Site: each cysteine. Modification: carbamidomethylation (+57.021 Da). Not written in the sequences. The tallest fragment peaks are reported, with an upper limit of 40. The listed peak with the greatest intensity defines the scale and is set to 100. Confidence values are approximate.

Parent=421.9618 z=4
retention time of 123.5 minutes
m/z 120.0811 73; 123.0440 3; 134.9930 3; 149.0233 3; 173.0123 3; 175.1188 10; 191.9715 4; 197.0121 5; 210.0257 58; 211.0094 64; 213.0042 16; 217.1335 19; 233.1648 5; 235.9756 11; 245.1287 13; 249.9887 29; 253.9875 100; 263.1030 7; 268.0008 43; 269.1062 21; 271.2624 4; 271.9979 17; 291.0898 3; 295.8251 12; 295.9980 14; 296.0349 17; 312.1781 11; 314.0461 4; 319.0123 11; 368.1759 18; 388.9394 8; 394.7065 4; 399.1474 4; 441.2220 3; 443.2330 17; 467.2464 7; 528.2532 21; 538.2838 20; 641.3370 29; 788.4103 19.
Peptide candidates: {"MHVVAFDPFLSEHR": "near certain, 99%"}
Modified residues: none
Chemical formula: C77H113N21O20S
Calculated monoisotopic mass: 1683.8191 Da
Precursor error: -0.6 ppm
Cleavages seen: 11 of 13
Measured neutral mass: 1683.818 Da
Residues whose order the peaks leave open: M1-H2, F6-D7
Assigned peaks:
* 120.0811 = immonium F
* 175.1188 = y1
* 269.1062 = b2
* 295.8251 = y7^3+
* 312.1781 = y2
* 368.1759 = b3
* 394.7065 = y6^2+
* 441.2220 = y3
* 443.2330 = y7^2+
* 467.2464 = b4
* 528.2532 = y4
* 538.2838 = b5
* 641.3370 = y5
* 788.4103 = y6

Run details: Digest: trypsin. Instrument = Q Exactive.